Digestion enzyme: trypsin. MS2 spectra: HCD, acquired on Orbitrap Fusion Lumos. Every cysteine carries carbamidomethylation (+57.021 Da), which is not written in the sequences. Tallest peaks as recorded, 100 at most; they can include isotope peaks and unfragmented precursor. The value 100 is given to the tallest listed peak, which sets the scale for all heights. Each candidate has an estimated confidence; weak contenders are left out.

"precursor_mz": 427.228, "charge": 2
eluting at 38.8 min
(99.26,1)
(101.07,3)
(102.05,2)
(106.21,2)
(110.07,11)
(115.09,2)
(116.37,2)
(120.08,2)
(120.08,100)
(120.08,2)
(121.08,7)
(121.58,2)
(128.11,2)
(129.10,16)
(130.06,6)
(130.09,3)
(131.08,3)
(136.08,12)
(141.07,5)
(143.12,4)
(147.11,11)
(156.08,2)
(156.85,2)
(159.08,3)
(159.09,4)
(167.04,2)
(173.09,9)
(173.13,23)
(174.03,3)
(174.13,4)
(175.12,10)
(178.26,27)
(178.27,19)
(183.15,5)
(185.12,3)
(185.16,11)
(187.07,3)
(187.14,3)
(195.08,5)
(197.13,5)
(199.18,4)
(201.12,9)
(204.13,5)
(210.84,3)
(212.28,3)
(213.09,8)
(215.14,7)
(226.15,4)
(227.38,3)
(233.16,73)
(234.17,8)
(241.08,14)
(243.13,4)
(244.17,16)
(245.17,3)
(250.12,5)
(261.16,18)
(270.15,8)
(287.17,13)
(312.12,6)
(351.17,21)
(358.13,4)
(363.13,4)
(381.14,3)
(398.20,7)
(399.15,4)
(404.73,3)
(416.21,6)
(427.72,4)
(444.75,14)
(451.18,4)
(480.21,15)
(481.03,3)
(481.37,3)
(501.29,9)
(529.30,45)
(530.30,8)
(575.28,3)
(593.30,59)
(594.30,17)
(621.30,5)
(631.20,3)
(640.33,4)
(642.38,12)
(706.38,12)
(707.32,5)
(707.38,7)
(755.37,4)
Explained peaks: 147.11 y_1 +K; 204.13 y_2 +G; 351.17 y_3 +M[Oxidation]; 480.21 y_4 +E; 593.30 y_5 +L; 706.38 y_6 +L; 261.16 b_2 +FL; 129.10 y_1-H2O; 130.09 y_1-NH3; 287.17 y_3-CH4SO; 416.21 y_4-CH4SO; 529.30 y_5-CH4SO; 575.28 y_5-H2O; 642.38 y_6-CH4SO; 233.16 a_2; 215.14 internal LE-CO; 243.13 internal LE; 102.05 imm. E; 120.08 imm. F; 121.08 imm. F iso1; 234.17 a_2 iso1; 530.30 y_5-CH4SO iso1; 594.30 y_5 iso1; 707.38 y_6 iso1
ID: FLLEM[Oxidation]GK (confidence 0.99)
Share of listed intensity explained: 56%
Measured neutral mass: 852.441 Da
Stretches of unproven order: none